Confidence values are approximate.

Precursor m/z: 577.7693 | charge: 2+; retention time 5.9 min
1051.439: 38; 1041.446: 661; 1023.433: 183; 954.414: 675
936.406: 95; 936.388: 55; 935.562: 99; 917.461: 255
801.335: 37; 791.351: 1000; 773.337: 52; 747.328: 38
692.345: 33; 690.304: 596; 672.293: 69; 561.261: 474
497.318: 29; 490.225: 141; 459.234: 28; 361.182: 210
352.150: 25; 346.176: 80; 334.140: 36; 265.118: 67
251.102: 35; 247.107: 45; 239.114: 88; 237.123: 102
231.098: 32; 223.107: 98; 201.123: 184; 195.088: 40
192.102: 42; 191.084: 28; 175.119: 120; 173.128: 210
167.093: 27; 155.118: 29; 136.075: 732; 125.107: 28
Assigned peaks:
mz,ion
175.12,y1 +R
361.18,y3 +GE
490.23,y4 +E
561.26,y5 +A
690.30,y6 +E
791.35,y7 +T
954.41,y8 +Y
1041.45,y9 +S
201.12,b2 +LS
672.29,y6-H2O
773.34,y7-H2O
936.41,y8-H2O
1023.43,y9-H2O
346.18,b3-H2O
173.13,a2
223.11,int(SY-CO)
231.10,int(TE)
237.12,int(YT-CO)
247.11,int(YT-H2O)
251.10,int(SY)
265.12,int(YT)
334.14,int(SYT-H2O)
352.15,int(SYT)
136.08,imm(Y)
Best hit: LSYTEAEGER, 0.99
Mods: none
Precursor error: -0.9 ppm
Intensity explained: 87%
Cleavages seen: 8 of 9
Neutral mass: 1153.524 Da
Order taken from the database: G8-E9

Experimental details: Proteins were subjected to digestion with trypsin. The peptides were measured on Orbitrap Fusion Lumos.